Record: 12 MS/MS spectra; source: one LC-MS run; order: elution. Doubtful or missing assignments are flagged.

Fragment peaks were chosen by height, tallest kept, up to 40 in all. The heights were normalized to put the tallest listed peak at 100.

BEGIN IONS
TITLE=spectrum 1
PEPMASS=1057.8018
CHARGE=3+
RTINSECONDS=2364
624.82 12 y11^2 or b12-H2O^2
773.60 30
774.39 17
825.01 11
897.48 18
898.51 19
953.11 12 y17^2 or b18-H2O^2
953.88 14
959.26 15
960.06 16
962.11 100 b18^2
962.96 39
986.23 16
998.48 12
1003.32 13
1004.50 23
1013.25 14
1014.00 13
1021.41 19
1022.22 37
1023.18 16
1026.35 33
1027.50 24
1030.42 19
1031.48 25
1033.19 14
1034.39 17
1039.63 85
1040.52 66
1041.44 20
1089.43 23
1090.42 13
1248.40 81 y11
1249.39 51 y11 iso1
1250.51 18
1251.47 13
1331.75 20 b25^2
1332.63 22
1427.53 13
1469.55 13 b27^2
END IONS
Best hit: SHQIIGESAEDVEAEQAQPANEDNVC(+57.02)DSK as its M+1 isotope (0.60); something unlisted (0.40)
Precursor neutral mass: 3170.384 Da (M+1 peak)

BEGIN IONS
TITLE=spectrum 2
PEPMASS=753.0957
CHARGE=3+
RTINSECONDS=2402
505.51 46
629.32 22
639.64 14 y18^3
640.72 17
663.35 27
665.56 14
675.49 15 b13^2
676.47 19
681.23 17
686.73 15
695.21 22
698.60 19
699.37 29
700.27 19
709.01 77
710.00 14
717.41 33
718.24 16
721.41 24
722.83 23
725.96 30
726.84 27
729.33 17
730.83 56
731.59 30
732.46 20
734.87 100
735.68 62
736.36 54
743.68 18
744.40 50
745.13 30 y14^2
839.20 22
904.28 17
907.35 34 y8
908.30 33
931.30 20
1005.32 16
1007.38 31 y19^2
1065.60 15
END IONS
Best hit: SRPKPTTVGALLKPLNSEYGK as its M+1 isotope (0.35); something unlisted (0.65)
Precursor neutral mass: 2256.265 Da (M+1 peak)

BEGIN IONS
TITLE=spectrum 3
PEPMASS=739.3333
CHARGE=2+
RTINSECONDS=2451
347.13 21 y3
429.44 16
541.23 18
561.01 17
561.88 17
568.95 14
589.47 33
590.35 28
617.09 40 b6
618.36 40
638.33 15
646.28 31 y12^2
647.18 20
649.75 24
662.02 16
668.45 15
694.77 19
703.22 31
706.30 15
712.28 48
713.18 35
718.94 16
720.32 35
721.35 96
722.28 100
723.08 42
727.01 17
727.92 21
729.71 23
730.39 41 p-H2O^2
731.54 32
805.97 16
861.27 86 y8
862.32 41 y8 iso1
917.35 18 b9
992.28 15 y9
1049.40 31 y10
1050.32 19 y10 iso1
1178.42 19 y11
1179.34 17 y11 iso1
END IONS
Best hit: DAIEGMN(+0.98)GQTLDGR (0.50); DAIEGMNGQ(+0.98)TLDGR (0.45)
Too few site-determining ions to place the modification firmly.
Precursor neutral mass: 1476.652 Da

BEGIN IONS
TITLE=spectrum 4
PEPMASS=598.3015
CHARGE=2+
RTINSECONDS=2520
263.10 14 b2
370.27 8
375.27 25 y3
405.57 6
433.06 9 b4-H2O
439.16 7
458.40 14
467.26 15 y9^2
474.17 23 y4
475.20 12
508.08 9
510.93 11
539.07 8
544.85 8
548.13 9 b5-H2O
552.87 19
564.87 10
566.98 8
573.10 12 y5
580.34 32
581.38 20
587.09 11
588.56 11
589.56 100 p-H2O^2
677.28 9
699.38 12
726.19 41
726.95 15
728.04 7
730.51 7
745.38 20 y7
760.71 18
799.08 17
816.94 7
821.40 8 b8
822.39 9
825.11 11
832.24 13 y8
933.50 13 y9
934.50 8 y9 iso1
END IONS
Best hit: FDTSN(+0.98)GVVSIR (0.95)
Formula: C51H82N14O19 | Mass error: +0.3 ppm | Matched intensity: 44% | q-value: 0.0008 | Precursor neutral mass: 1194.588 Da

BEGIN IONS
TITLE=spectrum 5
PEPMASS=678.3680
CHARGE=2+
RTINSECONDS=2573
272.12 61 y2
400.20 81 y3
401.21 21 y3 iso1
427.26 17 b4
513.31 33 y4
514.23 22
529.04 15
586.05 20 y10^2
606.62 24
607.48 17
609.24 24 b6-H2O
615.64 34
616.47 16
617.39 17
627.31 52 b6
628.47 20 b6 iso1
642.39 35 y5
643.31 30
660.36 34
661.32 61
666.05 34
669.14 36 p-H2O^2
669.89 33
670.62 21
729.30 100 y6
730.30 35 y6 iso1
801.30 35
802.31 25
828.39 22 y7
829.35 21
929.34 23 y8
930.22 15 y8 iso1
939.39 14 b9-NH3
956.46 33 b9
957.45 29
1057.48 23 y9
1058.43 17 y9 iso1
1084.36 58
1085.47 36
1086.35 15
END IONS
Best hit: NALQTVSEIQPR (0.99)
Formula: C57H98N18O20 | Mass error: +0.7 ppm | Matched intensity: 54% | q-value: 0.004 | Precursor neutral mass: 1354.721 Da

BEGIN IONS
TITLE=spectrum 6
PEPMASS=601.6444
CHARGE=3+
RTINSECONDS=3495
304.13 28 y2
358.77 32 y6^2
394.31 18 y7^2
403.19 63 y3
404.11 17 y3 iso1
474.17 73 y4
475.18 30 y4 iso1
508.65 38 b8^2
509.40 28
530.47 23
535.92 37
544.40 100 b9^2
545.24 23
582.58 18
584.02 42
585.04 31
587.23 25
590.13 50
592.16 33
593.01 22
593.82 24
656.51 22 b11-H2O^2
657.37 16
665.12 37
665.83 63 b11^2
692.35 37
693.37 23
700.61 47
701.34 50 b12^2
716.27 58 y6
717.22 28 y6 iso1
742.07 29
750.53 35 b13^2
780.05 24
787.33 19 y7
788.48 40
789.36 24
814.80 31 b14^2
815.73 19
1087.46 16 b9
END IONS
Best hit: N(+0.98)IIHFYNLANQAVER (0.70); something unlisted (0.30)
Precursor neutral mass: 1801.911 Da

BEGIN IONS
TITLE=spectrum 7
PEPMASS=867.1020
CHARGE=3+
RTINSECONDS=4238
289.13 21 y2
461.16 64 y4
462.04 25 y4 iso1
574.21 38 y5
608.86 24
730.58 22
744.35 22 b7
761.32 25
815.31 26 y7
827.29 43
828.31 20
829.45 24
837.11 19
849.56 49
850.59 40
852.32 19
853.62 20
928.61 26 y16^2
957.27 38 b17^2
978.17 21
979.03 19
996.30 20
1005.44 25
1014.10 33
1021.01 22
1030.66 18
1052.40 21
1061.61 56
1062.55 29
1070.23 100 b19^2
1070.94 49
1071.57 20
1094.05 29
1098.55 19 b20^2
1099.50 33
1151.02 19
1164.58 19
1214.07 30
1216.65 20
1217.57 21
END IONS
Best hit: GRDTVSQPINVTC(+57.02)EVQQLLGN(+0.98)NR (0.65); GRDTVSQPINVTC(+57.02)EVQQLLGNN(+0.98)R (0.20)
Too few site-determining ions to place the modification firmly.
Precursor neutral mass: 2598.284 Da

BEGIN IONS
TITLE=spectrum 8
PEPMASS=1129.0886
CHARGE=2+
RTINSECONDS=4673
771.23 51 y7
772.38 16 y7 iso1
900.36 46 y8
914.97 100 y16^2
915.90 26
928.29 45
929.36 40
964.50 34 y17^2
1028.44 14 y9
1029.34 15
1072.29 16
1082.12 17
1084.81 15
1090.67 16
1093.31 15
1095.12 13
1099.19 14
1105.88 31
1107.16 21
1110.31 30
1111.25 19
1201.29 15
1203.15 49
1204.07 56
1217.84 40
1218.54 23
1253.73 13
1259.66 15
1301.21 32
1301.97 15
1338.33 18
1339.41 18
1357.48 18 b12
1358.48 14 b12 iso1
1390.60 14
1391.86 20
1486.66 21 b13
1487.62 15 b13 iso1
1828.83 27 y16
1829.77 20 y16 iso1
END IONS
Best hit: DTIVPVVN(+0.98)NYLQEPTDLVAR (0.35); DTIVPVVNN(+0.98)YLQEPTDLVAR (0.30); DTIVPVVNNYLQ(+0.98)EPTDLVAR (0.05); something unlisted (0.30)
Too few site-determining ions to place the modification firmly.
Precursor neutral mass: 2256.163 Da

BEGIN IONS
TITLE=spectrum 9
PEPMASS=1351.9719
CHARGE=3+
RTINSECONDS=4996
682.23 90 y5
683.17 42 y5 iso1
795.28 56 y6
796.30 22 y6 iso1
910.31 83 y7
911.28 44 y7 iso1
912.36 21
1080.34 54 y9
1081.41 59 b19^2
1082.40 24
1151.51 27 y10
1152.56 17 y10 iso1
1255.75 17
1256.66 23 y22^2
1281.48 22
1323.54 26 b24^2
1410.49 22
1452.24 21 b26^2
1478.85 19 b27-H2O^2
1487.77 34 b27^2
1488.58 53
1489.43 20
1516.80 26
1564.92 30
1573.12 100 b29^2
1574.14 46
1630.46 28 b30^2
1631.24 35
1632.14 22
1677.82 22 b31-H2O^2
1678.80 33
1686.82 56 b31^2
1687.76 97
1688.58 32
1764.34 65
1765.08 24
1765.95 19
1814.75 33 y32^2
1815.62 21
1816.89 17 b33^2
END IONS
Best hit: VTLITPSGKQEVEC(+57.02)PDDQ(+0.98)YILDAAEEAGIDLPYSC(+57.02)R (0.40); VTLITPSGKQ(+0.98)EVEC(+57.02)PDDQYILDAAEEAGIDLPYSC(+57.02)R (0.25); something unlisted (0.35)
Too few site-determining ions to place the modification firmly.
Precursor neutral mass: 4052.894 Da

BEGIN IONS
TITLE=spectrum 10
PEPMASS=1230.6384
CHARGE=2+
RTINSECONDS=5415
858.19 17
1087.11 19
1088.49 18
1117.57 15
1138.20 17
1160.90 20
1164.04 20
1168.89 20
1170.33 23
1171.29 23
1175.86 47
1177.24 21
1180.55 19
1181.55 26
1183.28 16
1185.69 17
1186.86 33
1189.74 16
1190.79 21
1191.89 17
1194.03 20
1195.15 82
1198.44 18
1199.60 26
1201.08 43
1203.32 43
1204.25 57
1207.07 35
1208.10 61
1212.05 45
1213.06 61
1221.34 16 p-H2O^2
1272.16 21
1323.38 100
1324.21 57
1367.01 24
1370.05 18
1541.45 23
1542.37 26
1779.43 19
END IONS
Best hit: EAMDKGELVSDDLVVGIIDEALK as its M+1 isotope (0.30); PIVSHPSLSSLHSVC(+57.02)YFC(+57.02)LKK as its M+1 isotope (0.15); something unlisted (0.55)
Another sequence also explains some of the peaks.
Precursor neutral mass: 2459.262 Da (M+1 peak)

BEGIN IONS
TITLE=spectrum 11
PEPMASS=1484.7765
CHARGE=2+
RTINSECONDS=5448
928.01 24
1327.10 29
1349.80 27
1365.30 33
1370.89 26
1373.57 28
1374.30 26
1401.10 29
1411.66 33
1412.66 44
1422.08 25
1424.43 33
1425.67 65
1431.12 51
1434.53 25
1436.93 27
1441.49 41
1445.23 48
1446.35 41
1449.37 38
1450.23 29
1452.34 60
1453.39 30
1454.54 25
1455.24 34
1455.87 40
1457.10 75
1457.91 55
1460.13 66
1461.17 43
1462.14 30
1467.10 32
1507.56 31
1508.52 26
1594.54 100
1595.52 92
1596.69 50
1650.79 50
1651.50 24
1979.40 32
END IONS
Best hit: no peptide assigned
Precursor neutral mass: 2967.538 Da

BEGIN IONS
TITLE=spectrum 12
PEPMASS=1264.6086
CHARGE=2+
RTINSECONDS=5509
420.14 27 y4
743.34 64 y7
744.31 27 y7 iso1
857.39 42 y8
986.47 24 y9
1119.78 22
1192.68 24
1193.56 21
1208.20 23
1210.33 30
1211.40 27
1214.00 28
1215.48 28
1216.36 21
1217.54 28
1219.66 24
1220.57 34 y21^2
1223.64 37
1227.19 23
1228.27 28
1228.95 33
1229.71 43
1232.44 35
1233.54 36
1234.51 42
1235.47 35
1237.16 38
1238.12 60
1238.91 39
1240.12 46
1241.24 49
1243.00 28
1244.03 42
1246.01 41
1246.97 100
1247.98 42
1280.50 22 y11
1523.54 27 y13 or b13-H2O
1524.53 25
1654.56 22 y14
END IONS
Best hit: SVSQLMNLMDQFM(+15.99)ENPLLSASR as its M+1 isotope (0.90)
Formula: C106H175N29O36S3 | Matched intensity: 21% | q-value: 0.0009 | Precursor neutral mass: 2527.203 Da (M+1 peak)

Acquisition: Proteolytic enzyme: trypsin. Peptide fragmentation: CID. Fragment m/z values are accurate only to about 0.5.